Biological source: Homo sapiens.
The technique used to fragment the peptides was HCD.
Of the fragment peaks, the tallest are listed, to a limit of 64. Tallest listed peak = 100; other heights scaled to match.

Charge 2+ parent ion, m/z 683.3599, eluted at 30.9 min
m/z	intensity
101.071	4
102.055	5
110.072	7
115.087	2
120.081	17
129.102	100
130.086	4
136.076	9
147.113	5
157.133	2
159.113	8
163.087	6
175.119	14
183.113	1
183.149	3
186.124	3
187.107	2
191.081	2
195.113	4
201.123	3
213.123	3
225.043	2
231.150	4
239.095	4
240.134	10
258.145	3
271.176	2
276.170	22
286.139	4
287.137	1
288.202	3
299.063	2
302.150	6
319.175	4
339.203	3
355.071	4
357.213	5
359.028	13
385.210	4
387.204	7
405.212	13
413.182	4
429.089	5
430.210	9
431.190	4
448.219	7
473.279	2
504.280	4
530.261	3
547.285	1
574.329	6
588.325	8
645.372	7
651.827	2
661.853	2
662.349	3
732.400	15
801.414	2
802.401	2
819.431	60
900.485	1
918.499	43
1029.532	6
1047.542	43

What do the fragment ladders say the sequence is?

The 2+ precursor at m/z 683.3599 corresponds to a neutral mass of 1364.705 Da.

y series (read from the C-terminus; start 19.018, water plus a proton):
y1 175.119: +156.101 = R
y2 288.202: +113.083 = L/I
y4 473.279: +185.077 = a mass that would fit A + N, or G + Q
y5 574.329: +101.050 = T
y6 645.372: +71.043 = A
y7 732.400: +87.028 = S
y8 819.431: +87.031 = S
y9 918.499: +99.068 = V
y10 1047.542: +129.043 = E
Spacing between the final y ion and MH+: 318.17 = residues left unassigned

The b-ion series, read from the N-terminus, with a start of 1.007 (one proton):
b1 191.081: +190.074 = F with the terminal +43.01
b2 319.175: +128.094 = K
b3 448.219: +129.044 = E
b4 547.285: +99.066 = V

What the steps support is (+43.01)-FKEVSSAT[185.077]LR; they leave the rest open. I and L are not distinguished.

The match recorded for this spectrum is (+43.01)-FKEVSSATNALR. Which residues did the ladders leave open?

185.077 Da is NA, whose residues add up to 185.080.
The whole peptide comes to 1364.705 Da, against 1364.705 measured.

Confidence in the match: near certain
Explained peaks:
y1 +R: 175.119
y2 +L: 288.202
y4 +NA: 473.279
y5 +T: 574.329
y6 +A: 645.372
y7 +S: 732.400
y8 +S: 819.431
y9 +V: 918.499
y10 +E: 1047.542
y11++ +K: 588.325
b1 +(+43.01)-F: 191.081
b2 +K: 319.175
b3 +E: 448.219
b4 +V: 547.285
y2-NH3: 271.176
y8-H2O: 801.414
y8-NH3: 802.401
y9-H2O: 900.485
y10-H2O: 1029.532
b2-NH3: 302.150
b3-H2O: 430.210
b3-NH3: 431.190
b4-NH3: 530.261
a1: 163.087
VS-CO internal: 159.113
VS internal: 187.107
KE-H2O internal: 240.134
KE internal: 258.145
ATN internal: 287.137
KEV-H2O internal: 339.203
KEV internal: 357.213
E immonium: 102.055
F immonium: 120.081